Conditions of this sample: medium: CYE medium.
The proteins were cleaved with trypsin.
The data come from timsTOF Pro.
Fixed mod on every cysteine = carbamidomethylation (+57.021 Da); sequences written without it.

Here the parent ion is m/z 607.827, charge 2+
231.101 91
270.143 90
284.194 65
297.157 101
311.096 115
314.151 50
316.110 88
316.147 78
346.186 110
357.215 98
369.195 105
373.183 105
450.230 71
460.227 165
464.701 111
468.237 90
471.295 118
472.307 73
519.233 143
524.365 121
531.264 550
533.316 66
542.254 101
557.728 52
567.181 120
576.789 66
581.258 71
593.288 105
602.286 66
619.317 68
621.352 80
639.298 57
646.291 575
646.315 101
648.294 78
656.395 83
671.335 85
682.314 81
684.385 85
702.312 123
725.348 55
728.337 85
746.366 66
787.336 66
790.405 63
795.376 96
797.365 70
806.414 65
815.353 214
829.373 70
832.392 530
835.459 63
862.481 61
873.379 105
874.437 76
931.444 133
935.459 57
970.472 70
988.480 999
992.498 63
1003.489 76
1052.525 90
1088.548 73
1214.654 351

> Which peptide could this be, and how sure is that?
IIGVSVDANGNR [almost certain, 99%]

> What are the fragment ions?
284.194 b3 | 346.186 y3 | 357.215 int IGVS | 373.183 y7^2+ | 460.227 y4 | 531.264 y5 | 646.291 y6 | 656.395 a7 | 684.385 b7 | 728.337 y7-17 | 832.392 y8 | 970.472 y10-18 | 988.480 y10 | 1214.654 p

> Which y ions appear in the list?
y3, y4, y5, y6, y7, y8 and y10.